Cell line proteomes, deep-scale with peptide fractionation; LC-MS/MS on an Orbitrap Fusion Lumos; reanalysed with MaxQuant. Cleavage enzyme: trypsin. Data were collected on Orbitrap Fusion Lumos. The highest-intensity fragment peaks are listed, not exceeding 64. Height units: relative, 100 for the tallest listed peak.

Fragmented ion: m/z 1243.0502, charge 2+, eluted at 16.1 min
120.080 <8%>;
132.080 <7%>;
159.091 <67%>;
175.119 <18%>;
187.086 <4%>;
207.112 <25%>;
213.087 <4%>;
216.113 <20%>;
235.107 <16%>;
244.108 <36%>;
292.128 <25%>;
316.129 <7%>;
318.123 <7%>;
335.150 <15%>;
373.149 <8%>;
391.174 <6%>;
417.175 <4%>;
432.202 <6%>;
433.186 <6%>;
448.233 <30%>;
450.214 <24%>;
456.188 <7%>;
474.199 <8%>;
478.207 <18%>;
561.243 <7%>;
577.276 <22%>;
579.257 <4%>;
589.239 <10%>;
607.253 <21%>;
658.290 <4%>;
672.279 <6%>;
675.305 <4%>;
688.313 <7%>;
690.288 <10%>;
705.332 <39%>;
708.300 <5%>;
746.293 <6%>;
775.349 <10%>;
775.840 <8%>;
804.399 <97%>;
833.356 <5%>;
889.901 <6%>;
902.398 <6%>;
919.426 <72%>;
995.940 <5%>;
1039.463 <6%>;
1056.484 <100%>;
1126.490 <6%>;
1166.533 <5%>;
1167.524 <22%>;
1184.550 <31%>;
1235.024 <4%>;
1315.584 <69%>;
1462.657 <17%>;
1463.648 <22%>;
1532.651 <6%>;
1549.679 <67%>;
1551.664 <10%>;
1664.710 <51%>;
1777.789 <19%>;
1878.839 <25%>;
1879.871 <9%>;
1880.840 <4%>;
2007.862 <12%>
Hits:
  SFGWETLDSFMQHDVQELC(cam)R (prob. 99%)
Error: +0.8 ppm; Bond coverage: 18 of 19; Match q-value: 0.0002; Residues the ladder does not order: S1-F2
Assigned peaks:
1056.484  y8
804.399  y6
919.426  y7
1315.584  y10
1549.679  y12
159.091  W immonium
1664.710  y13
705.332  y5
244.108  internal-GW
1184.550  y9
448.233  y3
207.112  a2
1878.839  y15
292.128  b3
450.214  a4
577.276  y4
1463.648  y11 13C
1167.524  y9-NH3
607.253  b5
216.113  internal-GW-CO
1777.789  y14
175.119  y1
478.207  b4
1462.657  y11
235.107  b2
335.150  y2
2007.862  y16
775.349  y12^2+
589.239  b5-H2O
690.288  b6-H2O
373.149  internal-GWE
120.080  F immonium
474.199  internal-GWET
688.313  y5-NH3
318.123  y2-NH3
316.129  internal-WE
1532.651  y12-NH3
1039.463  y8-NH3
902.398  y7-NH3
391.174  internal-FGW
708.300  b6
1166.533  y9-H2O
995.940  y16-NH3^2+
417.175  internal-WET
579.257  a5
658.290  y10^2+